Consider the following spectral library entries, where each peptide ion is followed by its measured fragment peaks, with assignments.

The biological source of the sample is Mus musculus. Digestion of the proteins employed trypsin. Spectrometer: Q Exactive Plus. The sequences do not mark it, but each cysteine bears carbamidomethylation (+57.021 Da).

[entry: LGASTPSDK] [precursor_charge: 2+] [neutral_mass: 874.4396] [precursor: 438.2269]
         m/e         Int.   Annotation
======================================
     70.0657            9       imm. P
     72.0813            6
     74.0605            4       imm. T
     84.0446            3
     84.0811            8   imm. K-NH3
     86.0968          100     imm. L/I
     88.0397            1       imm. D
     89.0711            3
    101.0712            2   int. GA-CO
    102.0551            4
    110.0714            3
    112.0869            1
    119.0818            2
    129.0657            2      int. GA
    129.1021           12       y1-H2O
    130.0862            3       y1-NH3
    136.0754            2
    141.0657            2  int. AS-H2O
    143.1175            6           a2
    147.1124            4           y1
    159.0763            4      int. AS
    171.1124           19           b2
    171.1491            1
    175.1186            7
    183.0760            2
    187.0713            3
    197.1279            3
    200.1025            3
    201.1231            1
    210.0249            3
    215.1384            8
    226.1189            1
    236.6477            1
    242.1492            3           b3
    243.1331            3
    244.1307            1       y2-H2O
    262.1391            5           y2
    265.1340            1     y5-H2O²⁺
    299.1352            1
    300.1177            3     int. PSD
    304.1618            2
    318.1295            1
    349.1720            2           y3
    390.2332            2
    428.2156            2       y4-H2O
    446.2232           21           y4
    450.7024            1
    472.2860            2
    503.3161            2
    529.2598            1       y5-H2O
    547.2728            3           y5
    559.3210            1
    562.2455            2
    581.2567            1
    614.3516            2
    616.2874            1       y6-H2O
    632.3618            3
    634.3011            6           y6
    675.3300            3
    688.3585            2
    705.3407            7           y7
    744.3505            2       y8-H2O
    761.3765            3
    762.3602           17           y8
Assignment confidence: firm

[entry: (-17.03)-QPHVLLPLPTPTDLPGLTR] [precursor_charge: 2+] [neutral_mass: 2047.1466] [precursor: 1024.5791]
         m/e         Int.   Annotation
======================================
    147.1121            5
    155.0810            2      int. PG
    169.1331            2
    175.1190            2           y1
    199.1800            3
    211.1438            3      int. LP
    212.1029            9
    227.1008            3
    228.1336            2
    243.1325            3
    268.1653            3     int. LPG
    280.1290            2
    283.1418            2
    284.1964            3
    286.1404            2
    311.1711            6
    339.2036            3
    343.1617            2
    345.1942            2
    346.1501           18           b3
    350.2161            2     int. HVL
    410.2394            2
    417.2236           20           a4
    445.2184           42           b4
    472.1868            3
    519.2924           14
    530.3095            9           a5
    533.2740            9
    543.3202            8           y5
    543.7892            2
    558.3024           71           b5
    585.2669            2
    592.8001            3
    638.3794            2
    643.3925            5           a6
    647.3596            2
    656.4060           26           y6
    671.3848           26           b6
    681.3881            2
    761.3920            3
    807.3967            2
    861.4478            6
    868.9845           12
    969.5232            6           y9
    975.5583            2
    976.5643            2
   1015.9680            2
   1016.4979            2
   1075.5913            2
   1076.5995            2
   1077.5887            2
   1087.5426            2
   1167.6306           24          y11
   1257.6447            5
   1280.7249            2          y12
   1281.6493            9
   1303.7037            3
   1304.7278            5
   1308.6714            2
   1377.7734          100          y13
   1403.7736            3
   1490.8536           18          y14
   1508.7582            2
   1603.9285           11          y15
Assignment confidence: firm

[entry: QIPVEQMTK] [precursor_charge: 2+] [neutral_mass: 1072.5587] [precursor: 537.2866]
         m/e         Int.   Annotation
======================================
     84.0446           10   imm. E-H2O
     84.0811           15   imm. K-NH3
     86.0967           77     imm. L/I
     87.0556           13
     88.0396           11
    101.0710           11           a1
    102.0551            4       imm. E
    110.0713           12
    120.0807           20
    129.0656           28
    129.1021           16       y1-H2O
    130.0857            7       y1-NH3
    133.0603            4
    136.0750            8
    147.1126           13           y1
    156.0763           23
    169.1331           36   int. PV-CO
    172.0713           10
    173.1277            5
    175.1181           10
    186.0869            5
    196.1439           51
    197.1279           62      int. PV
    199.1799           36
    201.1227           10   int. VE-CO
    214.1543          100           a2
    224.1386           15       b2-H2O
    225.1221            5       b2-NH3
    227.1745           20
    229.1161            6      int. VE
    242.1492           17           b2
    248.1604            8           y2
    269.1590           10
    286.1132            5
    295.1449            9
    299.0604            5
    300.0604            6
    326.1700            9     int. PVE
    379.2012            8           y3
    384.1863            5
    390.2067            5
    416.7138           40         y7²⁺
    418.2282            4
    454.2296           17    int. PVEQ
    490.2331            5       y4-NH3
    507.2558            8           y4
    509.2708            4
    547.2487            8
    585.2651           13   int. PVEQM
    589.2908            5
    592.2654            8
    617.2792            8
    618.2905            6       y5-H2O
    636.2997           31           y5
    647.3458           15
    658.2808            5
    686.3140            4  int. PVEQMT
    735.3690           18           y6
    739.3337            7
    748.3911           24
    776.3491            4
    814.4099            4       y7-H2O
    832.4205           88           y7
    847.4600           32
Assignment confidence: firm

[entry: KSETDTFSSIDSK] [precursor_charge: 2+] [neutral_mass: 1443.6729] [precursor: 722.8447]
         m/e         Int.   Annotation
======================================
    101.1076           11           a1
    110.0719            3
    120.0809            5       imm. F
    129.1021          100       y1-H2O
    129.1118            3
    130.0860           13       y1-NH3
    136.0757           13
    147.1127           29           y1
    169.1335            5
    171.1131            3
    173.1284           12   int. SI-CO
    175.1173            4
    185.1653            3
    193.0964            9
    198.1235            4       b2-H2O
    199.1068            3       b2-NH3
    201.1229           30      int. SI
    213.1591            3
    216.1342           16           b2
    228.1335            4
    234.1442           56           y2
    249.1594            4
    255.1699            3
    272.1592            3
    300.1911           58
    310.1759           35
    316.1508            3     int. SID
    331.1623            3       y3-H2O
    338.0364            3
    345.1742            4           b3
    349.1713           27           y3
    384.5015            3
    385.2822            4
    403.1812            4    int. SSID
    413.2762           16
    415.1443            3
    423.2583           21
    428.2145            3       b4-H2O
    462.2564           10           y4
    522.3266           13
    549.2865           11           y5
    561.0210            3
    561.2501           11           b5
    636.3223           17           y6
    644.2834            3       b6-H2O
    659.3379            4
    713.8299           16      p-H2O²⁺
    783.3873           12           y7
    809.3679            5           b7
    846.4210            3
    878.3949            3       b8-H2O
    884.4324           14           y8
    896.3902            3           b8
    947.4299            4
    965.4265            5       b9-H2O
    999.4567           10           y9
   1096.4916            4
   1100.5017           14          y10
   1110.7380            3
   1211.5251           23          b11
   1221.5381            3
   1229.5388           12          y11
   1298.5558            3          b12
   1316.5778           32          y12
Assignment confidence: firm

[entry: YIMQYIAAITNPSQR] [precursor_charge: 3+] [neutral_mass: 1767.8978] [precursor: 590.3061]
         m/e         Int.   Annotation
======================================
    123.0804           11
    129.0650            5
    129.1019            7
    130.0863            6
    131.2660            5
    133.0858           11
    136.0753           61       imm. Y
    143.1178            6
    147.1131            6
    175.1187           23           y1
    183.1494            6
    185.1280            6      int. IA
    187.1446            8
    219.8808            5
    244.1330            6         y4²⁺
    249.1591           66           a2
    260.1061            9      int. MQ
    268.1642            5
    277.1534           24           b2
    284.1277            8
    311.1768            8
    314.1603            7
    373.1871            7       y3-NH3
    390.2099           10           y3
    423.1678           14     int. MQY
    440.2190            6
    466.2345            6
    470.2371            9       y4-NH3
    487.2615          100           y4
    536.2512            9           b4
    601.3010           36           y5
    699.3216            9           b5
    702.3514           84           y6
    812.4034            8           b6
    883.4268            9           b7
    909.1814            6
    957.5224            9           y9
   1009.2653            8
Assignment confidence: firm